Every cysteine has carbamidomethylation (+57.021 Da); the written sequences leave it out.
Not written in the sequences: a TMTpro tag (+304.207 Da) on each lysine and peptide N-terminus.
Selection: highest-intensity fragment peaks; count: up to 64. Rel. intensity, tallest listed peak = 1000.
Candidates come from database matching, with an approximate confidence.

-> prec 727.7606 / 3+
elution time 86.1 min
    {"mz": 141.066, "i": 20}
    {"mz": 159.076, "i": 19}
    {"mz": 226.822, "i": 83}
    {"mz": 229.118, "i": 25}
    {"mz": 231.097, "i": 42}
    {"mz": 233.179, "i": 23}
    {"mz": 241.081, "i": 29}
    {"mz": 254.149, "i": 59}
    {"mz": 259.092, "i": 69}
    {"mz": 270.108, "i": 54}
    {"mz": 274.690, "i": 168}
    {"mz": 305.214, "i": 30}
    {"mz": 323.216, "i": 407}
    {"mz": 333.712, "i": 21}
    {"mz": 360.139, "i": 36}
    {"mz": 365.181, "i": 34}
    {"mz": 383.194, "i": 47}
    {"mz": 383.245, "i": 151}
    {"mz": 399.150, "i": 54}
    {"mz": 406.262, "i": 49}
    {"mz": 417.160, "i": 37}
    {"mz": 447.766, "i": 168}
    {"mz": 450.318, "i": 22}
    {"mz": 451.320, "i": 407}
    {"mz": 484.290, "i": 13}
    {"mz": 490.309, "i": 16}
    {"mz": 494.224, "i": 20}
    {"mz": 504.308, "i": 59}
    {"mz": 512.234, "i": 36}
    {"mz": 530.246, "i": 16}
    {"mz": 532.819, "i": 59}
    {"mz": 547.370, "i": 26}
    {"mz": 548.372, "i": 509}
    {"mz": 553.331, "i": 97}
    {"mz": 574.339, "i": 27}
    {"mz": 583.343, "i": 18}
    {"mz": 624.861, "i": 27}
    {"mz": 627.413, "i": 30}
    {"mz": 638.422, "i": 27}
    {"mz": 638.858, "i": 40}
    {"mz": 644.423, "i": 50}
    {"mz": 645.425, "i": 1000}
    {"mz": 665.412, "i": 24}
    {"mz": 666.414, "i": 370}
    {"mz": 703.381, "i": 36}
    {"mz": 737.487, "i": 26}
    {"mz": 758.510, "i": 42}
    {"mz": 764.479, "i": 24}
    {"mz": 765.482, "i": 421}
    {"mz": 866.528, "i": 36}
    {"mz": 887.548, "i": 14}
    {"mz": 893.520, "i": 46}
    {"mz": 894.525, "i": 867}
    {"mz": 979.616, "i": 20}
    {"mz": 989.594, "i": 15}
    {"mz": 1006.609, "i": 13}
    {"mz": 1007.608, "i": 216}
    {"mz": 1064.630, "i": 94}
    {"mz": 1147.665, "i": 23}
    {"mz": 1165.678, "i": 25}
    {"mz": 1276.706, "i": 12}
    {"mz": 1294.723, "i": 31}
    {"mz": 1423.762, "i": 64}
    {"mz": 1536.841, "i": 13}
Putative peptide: TFLVEIGTEELPPK
Estimated confidence: almost certain
Not ruled out: none in contention
Mods: only the fixed ones
Formula: C89[13C]14H167N17[15N]4O29
Calculated mass: 2180.2590 Da
Precursor mass error: +0.5 ppm
Matched intensity: 81%
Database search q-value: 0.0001
Measured neutral mass: 2180.260 Da
Peak assignments: {"141.07": "internal GT-H2O", "159.08": "internal GT", "229.12": "internal VE", "231.10": "internal TE", "241.08": "internal EE-H2O", "259.09": "internal EE", "274.69": "y2++", "305.21": "cleaved tag", "323.22": "y3++", "360.14": "internal TEE", "406.26": "b1", "417.16": "internal GTEE", "451.32": "y1", "548.37": "y2", "553.33": "b2", "627.41": "y3-H2O", "638.42": "a3", "645.43": "y3", "666.41": "b3", "737.49": "a4", "758.51": "y4", "765.48": "b4", "866.53": "a5", "887.55": "y5", "894.53": "b5", "979.62": "a6", "989.59": "b6-H2O", "1007.61": "b6", "1064.63": "b7", "1147.67": "b8-H2O", "1165.68": "b8", "1276.71": "b9-H2O", "1294.72": "b9", "1423.76": "b10", "1536.84": "b11"}

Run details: The peptides come from proteins digested with trypsin. What were the spectra measured on? Orbitrap Fusion Lumos.